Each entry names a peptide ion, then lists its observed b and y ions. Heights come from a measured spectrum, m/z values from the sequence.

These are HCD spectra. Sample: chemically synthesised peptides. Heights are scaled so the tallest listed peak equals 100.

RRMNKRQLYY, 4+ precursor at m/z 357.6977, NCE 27
157.11	2	b2++
182.08	54	y1
281.50	4	b6+++
324.19	38	b7+++
345.14	4	y2
361.88	51	b8+++
416.24	100	b9+++
421.75	3	b6++
485.78	7	b7++
542.32	15	b8++

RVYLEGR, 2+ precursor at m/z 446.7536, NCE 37
175.12	37	y1
232.14	100	y2
256.18	8	b2
361.18	9	y3
419.24	27	b3
474.27	16	y4
532.32	30	b4
637.33	59	y5
661.37	41	b5
718.39	13	b6
736.40	59	y6

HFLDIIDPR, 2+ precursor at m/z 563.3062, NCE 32
175.12	6	y1
272.17	100	y2
285.13	19	b2
398.22	4	b3
513.25	9	b4
613.37	2	y5
626.33	7	b5
728.39	2	y6
739.41	3	b6
841.48	7	y7
854.44	19	b7
988.55	4	y8

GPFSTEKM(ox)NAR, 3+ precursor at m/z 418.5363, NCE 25
155.08	27	b2
175.12	4	y1
246.16	1	y2
302.15	5	b3
318.17	4	y5++
360.20	5	y3
374.19	2	b7++
382.69	4	y6++
389.18	1	b4
433.21	20	y7++
476.73	63	y8++
507.23	6	y4
550.26	100	y9++
598.79	2	y10++
635.33	4	y5
747.37	1	b7
764.37	2	y6
865.42	1	y7